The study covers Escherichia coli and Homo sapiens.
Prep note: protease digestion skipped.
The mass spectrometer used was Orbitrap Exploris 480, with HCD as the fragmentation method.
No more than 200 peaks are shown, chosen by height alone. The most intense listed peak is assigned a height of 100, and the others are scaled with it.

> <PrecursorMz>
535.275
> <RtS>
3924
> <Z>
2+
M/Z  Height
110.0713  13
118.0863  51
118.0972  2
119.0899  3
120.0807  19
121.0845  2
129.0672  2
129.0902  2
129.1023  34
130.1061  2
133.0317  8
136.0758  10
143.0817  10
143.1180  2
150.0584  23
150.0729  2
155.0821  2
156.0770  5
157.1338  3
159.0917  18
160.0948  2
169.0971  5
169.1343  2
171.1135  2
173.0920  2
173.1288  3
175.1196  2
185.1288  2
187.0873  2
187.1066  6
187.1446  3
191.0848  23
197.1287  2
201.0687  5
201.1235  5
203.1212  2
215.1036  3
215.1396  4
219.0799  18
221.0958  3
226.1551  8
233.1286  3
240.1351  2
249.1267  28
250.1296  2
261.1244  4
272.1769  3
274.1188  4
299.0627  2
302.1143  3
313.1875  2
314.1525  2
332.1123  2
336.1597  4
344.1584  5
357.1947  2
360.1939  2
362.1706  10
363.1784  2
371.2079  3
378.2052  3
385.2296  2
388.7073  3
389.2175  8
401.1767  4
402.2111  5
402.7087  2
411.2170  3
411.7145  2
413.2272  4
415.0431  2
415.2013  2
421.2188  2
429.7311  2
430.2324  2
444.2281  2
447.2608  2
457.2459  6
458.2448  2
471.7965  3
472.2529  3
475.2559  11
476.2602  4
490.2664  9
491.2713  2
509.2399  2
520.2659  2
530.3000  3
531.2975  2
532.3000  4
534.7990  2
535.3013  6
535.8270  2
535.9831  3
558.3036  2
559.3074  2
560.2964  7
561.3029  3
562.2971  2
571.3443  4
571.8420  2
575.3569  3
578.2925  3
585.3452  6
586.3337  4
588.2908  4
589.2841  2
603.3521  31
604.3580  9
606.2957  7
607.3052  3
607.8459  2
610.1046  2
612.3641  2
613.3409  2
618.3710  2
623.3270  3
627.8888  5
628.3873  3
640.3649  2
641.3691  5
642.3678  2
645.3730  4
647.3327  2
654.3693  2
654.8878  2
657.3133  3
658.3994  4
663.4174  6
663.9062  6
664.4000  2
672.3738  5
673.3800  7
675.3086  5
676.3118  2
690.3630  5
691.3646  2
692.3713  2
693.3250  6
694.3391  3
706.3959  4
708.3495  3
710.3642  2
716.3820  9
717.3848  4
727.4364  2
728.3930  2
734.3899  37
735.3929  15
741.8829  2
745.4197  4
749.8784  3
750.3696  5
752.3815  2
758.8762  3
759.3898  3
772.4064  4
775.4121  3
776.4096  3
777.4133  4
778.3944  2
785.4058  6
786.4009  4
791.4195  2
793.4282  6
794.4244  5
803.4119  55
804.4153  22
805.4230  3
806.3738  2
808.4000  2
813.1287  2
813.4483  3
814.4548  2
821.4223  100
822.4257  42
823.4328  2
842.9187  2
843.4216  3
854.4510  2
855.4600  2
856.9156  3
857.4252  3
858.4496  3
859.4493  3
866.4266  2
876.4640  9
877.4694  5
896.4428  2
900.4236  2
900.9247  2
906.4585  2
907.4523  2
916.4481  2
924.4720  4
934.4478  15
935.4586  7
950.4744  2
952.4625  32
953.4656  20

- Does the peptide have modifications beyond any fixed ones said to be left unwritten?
  No, nothing to report.

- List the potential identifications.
  KPYTLMSMV
Conf.: very strong
Could also be: nothing close

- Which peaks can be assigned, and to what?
  118.0863: y1
119.0899: y1 M+1
136.0758: imm. Y
187.1446: int(TL-CO)
191.0848: int(MS-CO)
197.1287: int(TL-H2O)
201.0687: int(MS-H2O)
215.1396: int(TL)
219.0799: int(MS)
226.1551: b2
233.1286: int(PY-CO)
249.1267: y2
250.1296: y2 M+1
261.1244: int(PY)
336.1597: y3
344.1584: int(PYT-H2O)
360.1939: int(YTL-H2O)
362.1706: int(PYT)
371.2079: b3-H2O
378.2052: int(YTL)
389.2175: b3
402.2111: b7-H2O^2+
402.7087: b7-H2O^2+ M+1
411.2170: b7^2+
411.7145: b7^2+ M+1
472.2529: b4-H2O
475.2559: int(PYTL)
476.2602: int(PYTL) M+1
490.2664: b4
491.2713: b4 M+1
509.2399: int(YTLM)
575.3569: a5
585.3452: b5-H2O
603.3521: b5
604.3580: b5 M+1
606.2957: int(PYTLM)
693.3250: int(PYTLMS)
706.3959: a6
716.3820: b6-H2O
717.3848: b6-H2O M+1
734.3899: b6
735.3929: b6 M+1
793.4282: a7
794.4244: a7 M+1
803.4119: b7-H2O
804.4153: b7-H2O M+1
805.4230: b7-H2O M+2
821.4223: b7
822.4257: b7 M+1
823.4328: b7 M+2
924.4720: a8
934.4478: b8-H2O
935.4586: b8-H2O M+1
952.4625: b8
953.4656: b8 M+1

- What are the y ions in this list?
  y1, y2 and y3.